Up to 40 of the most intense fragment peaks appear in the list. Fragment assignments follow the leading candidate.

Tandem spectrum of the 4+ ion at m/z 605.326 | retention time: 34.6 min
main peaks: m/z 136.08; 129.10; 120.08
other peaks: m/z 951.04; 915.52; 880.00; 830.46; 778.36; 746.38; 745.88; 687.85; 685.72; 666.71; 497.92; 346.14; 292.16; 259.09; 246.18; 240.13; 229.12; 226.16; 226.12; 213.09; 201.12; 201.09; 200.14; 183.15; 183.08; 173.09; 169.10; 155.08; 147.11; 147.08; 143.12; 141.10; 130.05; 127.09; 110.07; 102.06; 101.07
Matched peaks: 147.08 = y1; 830.46 = y13^2+; 880.00 = y14^2+; 915.52 = y15^2+; 951.04 = y16^2+; 666.71 = y17^3+; 685.72 = y18^3+; 201.09 = b2; 130.05 = y1-NH3; 183.08 = b2-H2O; 346.14 = b3-H2O; 102.06 = a1; 173.09 = a2; 226.12 = int(GPA); 240.13 = int(PAA); 101.07 = Imm-Q; 136.08 = Imm-Y
Call: EAYGPAAVYLRKPEKERIEAQ, probability 90%
Mods: none
Monoisotopic mass: 2417.2703 Da
Share of listed intensity explained: 42%
Bonds covered: 8 of 20
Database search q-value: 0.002
Residues the ladder does not order: E1-A2, Y9-A20

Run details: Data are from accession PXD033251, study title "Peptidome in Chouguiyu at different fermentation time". Species: Siniperca chuatsi. The study profiles the peptidome of Chouguiyu, a traditional fermented mandarin fish, after 0, 4 and 8 days of fermentation, with three samples per time point. It aims to identify ACE inhibitory peptides, their precursor proteins, and the microbes whose proteases may form them. Conditions of this sample: material: fermented fish (Chouguiyu); treatment: spontaneous fermentation; time: 8 days fermentation; extract: peptide extract (0.01 M HCl, ethanol deproteinised). Protease digestion: not performed. Tandem mass spectra were obtained on Q Exactive HF by means of HCD fragmentation.